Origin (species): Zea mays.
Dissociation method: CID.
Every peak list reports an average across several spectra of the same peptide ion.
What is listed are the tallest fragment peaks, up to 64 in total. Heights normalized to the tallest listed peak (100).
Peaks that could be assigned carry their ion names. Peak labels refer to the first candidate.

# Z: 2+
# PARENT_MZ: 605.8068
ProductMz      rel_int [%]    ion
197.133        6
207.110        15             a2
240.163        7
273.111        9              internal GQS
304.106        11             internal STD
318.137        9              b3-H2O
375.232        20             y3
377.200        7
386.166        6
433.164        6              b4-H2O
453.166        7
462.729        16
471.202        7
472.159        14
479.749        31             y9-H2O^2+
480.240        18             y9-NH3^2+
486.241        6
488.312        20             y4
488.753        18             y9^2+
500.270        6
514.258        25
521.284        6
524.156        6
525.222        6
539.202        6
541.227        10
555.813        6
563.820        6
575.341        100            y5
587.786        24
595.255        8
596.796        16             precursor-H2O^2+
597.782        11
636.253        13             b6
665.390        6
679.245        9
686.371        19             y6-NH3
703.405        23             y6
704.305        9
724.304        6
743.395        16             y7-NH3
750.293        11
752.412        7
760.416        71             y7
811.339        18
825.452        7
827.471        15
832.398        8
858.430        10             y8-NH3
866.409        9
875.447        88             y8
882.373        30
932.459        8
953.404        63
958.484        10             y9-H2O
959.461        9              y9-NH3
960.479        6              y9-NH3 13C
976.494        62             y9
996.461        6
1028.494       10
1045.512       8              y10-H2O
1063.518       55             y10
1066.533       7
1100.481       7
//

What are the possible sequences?
FSTDGQSLLSR [0.99]

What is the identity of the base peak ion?
That peak, m/z 575.341, is y5: the last 5 residues (SLLSR), charge 1+.